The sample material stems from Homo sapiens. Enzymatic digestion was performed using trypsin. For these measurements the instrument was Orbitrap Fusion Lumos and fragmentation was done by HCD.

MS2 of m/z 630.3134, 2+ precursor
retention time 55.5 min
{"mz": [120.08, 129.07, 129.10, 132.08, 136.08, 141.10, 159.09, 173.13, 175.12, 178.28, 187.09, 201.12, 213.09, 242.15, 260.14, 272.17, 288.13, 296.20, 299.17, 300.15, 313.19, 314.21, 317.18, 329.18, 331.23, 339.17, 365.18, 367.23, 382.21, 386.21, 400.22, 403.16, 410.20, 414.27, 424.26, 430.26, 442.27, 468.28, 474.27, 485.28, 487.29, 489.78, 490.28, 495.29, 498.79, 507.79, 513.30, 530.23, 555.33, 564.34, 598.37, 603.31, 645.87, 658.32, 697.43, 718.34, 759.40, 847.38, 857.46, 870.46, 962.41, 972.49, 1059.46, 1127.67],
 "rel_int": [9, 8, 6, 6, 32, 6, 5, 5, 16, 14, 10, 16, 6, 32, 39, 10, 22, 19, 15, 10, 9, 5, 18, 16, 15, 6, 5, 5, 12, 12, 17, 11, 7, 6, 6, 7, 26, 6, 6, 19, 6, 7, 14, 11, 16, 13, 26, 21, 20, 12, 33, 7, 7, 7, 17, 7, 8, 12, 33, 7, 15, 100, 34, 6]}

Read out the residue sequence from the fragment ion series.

Taking the precursor at m/z 630.3134 with its charge of 2+, we get a neutral mass of 1258.612 Da.

Reading from the C-terminal end, the y series starts at water plus a proton (19.018):
y1 175.12: +156.10 = R
y2 272.17: +97.05 = P
y3 386.21: +114.04 = N
y4 485.28: +99.07 = V
y5 598.37: +113.09 = L/I
y6 697.43: +99.06 = V
y7 857.46: +160.03 = C(+57.02)
y8 972.49: +115.03 = D
End of the y ladder to MH+: 287.13 = a mass that would fit M + R, or T + W

b-ion series, N-terminus onward, starting at 1.007 (a proton):
b2 288.13: +287.12 = a mass that would fit M + R, or T + W
b3 403.16: +115.03 = D

The steps fix <gap 287.12>DC[Carbamidomethyl]VLVNPR, where a mass stands for residues that they leave open. Any L could be I.

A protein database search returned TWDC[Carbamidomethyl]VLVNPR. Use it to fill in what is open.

287.12: TW, 287.127 by calculation
The peptide's calculated mass is 1258.613 Da.

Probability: 99%
Peak assignments:
y8: 972.49
a2: 260.14
y5: 598.37
y7: 857.46
b2: 288.13
y4: 485.28
y6: 697.43
y1: 175.12
y3: 386.21
b3: 403.16
y2: 272.17
int(LVNP): 424.26
imm(W): 159.09